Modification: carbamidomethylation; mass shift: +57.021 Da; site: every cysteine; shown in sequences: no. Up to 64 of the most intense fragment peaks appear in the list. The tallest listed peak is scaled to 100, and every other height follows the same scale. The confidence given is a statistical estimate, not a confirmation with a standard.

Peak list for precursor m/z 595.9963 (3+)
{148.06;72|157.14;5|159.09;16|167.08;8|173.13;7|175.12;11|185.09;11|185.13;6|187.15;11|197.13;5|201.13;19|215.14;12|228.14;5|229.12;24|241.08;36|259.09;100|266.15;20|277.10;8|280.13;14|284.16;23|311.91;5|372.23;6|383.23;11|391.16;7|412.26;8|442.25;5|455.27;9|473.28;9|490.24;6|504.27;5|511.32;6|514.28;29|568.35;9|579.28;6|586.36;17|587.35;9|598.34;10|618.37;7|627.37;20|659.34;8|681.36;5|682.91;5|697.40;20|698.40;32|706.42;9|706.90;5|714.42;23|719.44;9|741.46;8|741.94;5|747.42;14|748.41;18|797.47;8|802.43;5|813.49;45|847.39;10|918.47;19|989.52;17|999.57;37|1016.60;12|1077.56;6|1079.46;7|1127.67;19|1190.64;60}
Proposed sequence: KSGVTIQVWKPSVVEE, firm, 99%
Modified residues: none | Theoretical neutral mass: 1784.9672 Da | Share of listed intensity explained: 58% | Bond coverage: 9 of 15 | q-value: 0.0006
What each peak is:
148.06,y1
159.09,imm. W
167.08,internal PS-H2O
173.13,internal VT-CO
185.09,internal PS
187.15,internal TI-CO
197.13,internal TI-H2O
201.13,internal VT
215.14,internal TI
228.14,b5-H2O++
229.12,internal VE
259.09,y2-H2O
266.15,internal PSV-H2O
277.10,y2
284.16,internal PSV
372.23,b4
383.23,internal PSVV
412.26,internal KPSV
455.27,b5-H2O
473.28,b5
568.35,b6-H2O
586.36,b6
659.34,y6
697.40,b7-NH3
714.42,b7
748.41,y13-H2O++
813.49,b8
999.57,b9
1127.67,b10

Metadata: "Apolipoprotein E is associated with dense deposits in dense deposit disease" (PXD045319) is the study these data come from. The sample was obtained from Homo sapiens. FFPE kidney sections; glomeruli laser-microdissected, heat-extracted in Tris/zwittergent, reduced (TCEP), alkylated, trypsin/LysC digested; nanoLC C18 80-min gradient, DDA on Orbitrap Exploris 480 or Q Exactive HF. Sample conditions: material: laser-microdissected glomeruli (FFPE kidney biopsy); clinical group: C3 glomerulonephritis. Protein digestion was performed with trypsin.